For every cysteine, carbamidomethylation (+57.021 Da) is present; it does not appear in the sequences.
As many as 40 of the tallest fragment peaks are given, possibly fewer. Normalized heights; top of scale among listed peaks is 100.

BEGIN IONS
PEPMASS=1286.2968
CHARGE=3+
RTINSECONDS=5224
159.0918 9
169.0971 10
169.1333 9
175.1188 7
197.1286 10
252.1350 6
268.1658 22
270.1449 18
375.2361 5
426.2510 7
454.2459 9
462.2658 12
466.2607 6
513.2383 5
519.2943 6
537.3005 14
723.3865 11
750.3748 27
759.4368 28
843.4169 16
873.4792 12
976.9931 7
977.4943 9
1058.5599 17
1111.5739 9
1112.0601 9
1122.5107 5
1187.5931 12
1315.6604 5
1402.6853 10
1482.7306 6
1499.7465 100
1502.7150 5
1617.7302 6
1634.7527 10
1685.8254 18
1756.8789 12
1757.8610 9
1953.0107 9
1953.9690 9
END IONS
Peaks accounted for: y1 +R 175.1188 | y3 +SI 375.2361 | y4 +S 462.2658 | y7 +PSL 759.4368 | y8 +N 873.4792 | y10 +GQ 1058.5599 | y11 +E 1187.5931 | y12 +Q 1315.6604 | y13 +S 1402.6853 | y14 +P 1499.7465 | y14(2+) 750.3748 | y15 +W 1685.8254 | y15(2+) 843.4169 | y16 +A 1756.8789 | y18(2+) +PV 976.9931 | y21(2+) +PAT 1111.5739 | b10 1122.5107 | b15 1634.7527 | y14-17 1482.7306 | b15-17 1617.7302 | int(PA) 169.0971 | int(VP-28) 169.1333 | int(VP) 197.1286 | int(PAT-18) 252.1350 | int(VPA) 268.1658 | int(PAT) 270.1449 | int(PVAW) 454.2459 | int(PATPVA) 537.3005 | imm(W) 159.0918 | y18(2+) 13C 977.4943
ID: FATEATSDWLNANNVPATPVAWPSQEGQNPSLSSIR via the M+1 peak
ID confidence: strong, 90%
Modifications: none
Molecular formula: C169H255N47O57
Monoisotopic mass: 3854.8500 Da
Intensity explained: 85%
Cleavages seen: 15 of 35
Protein match: Carbamoyl-phosphate synthase [ammonia], mitochondrial (CPS1, P31327)
Taxon: Homo sapiens
Stretches of unproven order: F1-L10, N11-V15, P16-T18, P19-V20, G27-Q28, P30-L32, S34-I35

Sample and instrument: Origin (species): Homo sapiens. Experimental condition: material: liver tissue; method: LC-MS/MS, Q Exactive HF. Peptide fragmentation: HCD.